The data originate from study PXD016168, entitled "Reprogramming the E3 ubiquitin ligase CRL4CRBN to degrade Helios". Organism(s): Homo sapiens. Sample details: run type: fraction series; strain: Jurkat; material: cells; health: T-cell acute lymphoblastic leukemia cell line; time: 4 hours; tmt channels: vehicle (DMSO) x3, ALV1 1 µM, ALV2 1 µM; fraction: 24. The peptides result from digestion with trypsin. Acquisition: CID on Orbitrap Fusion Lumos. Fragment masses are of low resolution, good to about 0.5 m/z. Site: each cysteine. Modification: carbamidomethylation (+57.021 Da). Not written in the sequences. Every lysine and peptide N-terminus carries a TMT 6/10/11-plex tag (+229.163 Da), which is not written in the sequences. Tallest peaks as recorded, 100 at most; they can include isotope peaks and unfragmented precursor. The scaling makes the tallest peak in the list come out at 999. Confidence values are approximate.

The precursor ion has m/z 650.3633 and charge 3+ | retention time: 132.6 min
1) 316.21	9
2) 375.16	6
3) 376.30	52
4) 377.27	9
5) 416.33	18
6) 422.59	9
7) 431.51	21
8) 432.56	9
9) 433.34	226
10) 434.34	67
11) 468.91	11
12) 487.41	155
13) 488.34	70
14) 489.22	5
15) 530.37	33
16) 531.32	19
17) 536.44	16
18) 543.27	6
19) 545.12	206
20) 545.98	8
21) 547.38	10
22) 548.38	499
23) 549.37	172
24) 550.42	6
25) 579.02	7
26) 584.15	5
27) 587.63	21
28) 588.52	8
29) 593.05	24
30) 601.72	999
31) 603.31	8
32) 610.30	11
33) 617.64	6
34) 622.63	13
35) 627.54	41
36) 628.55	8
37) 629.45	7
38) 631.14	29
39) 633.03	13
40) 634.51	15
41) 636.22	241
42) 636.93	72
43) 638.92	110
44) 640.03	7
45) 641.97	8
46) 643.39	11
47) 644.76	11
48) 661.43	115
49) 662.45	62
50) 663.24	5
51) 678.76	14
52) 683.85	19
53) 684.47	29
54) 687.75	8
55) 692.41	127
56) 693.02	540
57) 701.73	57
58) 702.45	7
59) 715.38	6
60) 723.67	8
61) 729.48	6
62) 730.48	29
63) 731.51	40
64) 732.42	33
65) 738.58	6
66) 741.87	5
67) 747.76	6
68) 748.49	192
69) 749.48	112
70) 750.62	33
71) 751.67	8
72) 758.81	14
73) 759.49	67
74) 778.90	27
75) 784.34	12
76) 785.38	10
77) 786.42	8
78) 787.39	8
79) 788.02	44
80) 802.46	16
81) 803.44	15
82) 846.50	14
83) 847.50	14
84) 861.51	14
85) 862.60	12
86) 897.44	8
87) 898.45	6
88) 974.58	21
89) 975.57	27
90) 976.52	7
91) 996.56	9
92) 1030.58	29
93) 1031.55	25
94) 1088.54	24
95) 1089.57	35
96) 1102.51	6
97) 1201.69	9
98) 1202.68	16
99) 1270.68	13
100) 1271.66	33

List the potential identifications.
SVAPFDQNLSIDGK (near certain, 99%)

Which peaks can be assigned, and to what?
376.30 y1; 433.34 y2; 548.38 y3; 661.43 y4; 748.49 y5; 431.51 y6^2; 975.57 y7; 487.41 b3; 731.51 b5; 974.58 b7; 1088.54 b8; 545.12 b8^2; 601.72 b9^2; 530.37 y3-H2O; 730.48 y5-H2O; 1271.66 b10-NH3; 636.22 b10-H2O^2; 692.41 b11-H2O^2; 377.27 y1 M+1; 434.34 y2 M+1; 549.37 y3 M+1; 662.45 y4 M+1; 749.48 y5 M+1; 976.52 y7 M+1

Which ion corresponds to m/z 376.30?
At m/z 376.30 the ion is y1, which denotes the last residue (K), charge 1+.

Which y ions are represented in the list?
y1, y2, y3, y4, y5, y6 and y7.

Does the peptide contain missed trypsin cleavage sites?
None were missed.